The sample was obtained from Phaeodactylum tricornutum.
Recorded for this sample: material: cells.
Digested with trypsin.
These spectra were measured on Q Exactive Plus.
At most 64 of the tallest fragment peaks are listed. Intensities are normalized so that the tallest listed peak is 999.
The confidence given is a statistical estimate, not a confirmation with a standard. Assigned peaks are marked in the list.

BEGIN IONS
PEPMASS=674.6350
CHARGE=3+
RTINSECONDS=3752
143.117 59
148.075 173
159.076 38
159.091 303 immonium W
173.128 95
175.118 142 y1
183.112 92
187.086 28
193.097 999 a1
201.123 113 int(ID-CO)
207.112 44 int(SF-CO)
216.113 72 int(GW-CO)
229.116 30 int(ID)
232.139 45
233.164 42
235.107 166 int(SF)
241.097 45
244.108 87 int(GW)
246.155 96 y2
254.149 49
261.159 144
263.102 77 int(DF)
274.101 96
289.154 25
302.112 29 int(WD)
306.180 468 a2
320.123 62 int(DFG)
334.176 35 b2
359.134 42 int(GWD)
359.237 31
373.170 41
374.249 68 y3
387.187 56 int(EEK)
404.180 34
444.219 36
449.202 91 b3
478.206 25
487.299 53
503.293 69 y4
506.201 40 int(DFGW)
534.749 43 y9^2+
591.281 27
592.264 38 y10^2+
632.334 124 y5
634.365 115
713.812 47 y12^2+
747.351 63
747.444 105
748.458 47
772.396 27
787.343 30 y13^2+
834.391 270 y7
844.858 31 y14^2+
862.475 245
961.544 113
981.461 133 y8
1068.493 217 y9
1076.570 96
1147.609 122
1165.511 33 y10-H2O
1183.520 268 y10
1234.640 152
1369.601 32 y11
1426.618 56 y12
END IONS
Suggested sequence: (+57.02)-YIDFGWDSFSDEEKAR 70%
Neutral mass: 2020.883 Da